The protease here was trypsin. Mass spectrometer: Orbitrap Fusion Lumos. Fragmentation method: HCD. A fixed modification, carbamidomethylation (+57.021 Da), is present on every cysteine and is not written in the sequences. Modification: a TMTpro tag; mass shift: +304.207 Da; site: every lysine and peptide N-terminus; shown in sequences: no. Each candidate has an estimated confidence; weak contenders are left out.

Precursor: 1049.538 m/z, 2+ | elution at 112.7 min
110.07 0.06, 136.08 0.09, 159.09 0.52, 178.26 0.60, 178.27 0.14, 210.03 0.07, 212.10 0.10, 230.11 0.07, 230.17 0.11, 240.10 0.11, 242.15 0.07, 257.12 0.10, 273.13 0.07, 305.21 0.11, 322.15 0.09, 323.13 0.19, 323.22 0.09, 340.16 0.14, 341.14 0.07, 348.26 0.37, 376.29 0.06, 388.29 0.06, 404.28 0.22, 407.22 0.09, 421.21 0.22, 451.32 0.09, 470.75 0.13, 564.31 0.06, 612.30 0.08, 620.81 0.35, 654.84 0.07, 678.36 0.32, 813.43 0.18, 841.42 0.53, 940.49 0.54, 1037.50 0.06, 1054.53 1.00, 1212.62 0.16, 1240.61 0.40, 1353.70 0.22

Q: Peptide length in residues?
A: 15 residues in total.

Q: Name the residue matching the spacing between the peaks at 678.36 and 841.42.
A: The difference is 163.06, which corresponds to tyrosine (Y), residue mass 163.06.

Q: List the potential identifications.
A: {"VCNYVNWIQQTIAAN": "very strong"}

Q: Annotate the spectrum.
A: 404.28 (b1), 564.31 (b2), 678.36 (b3), 841.42 (b4), 940.49 (b5), 1054.53 (b6), 1240.61 (b7), 1353.70 (b8), 257.12 (y3-H2O), 1037.50 (b6-NH3), 376.29 (a1), 813.43 (a4), 1212.62 (a7), 212.10 (QT-H2O internal), 230.11 (QT internal), 242.15 (IQ internal), 136.08 (imm Y), 159.09 (imm W), 305.21 (tag ion)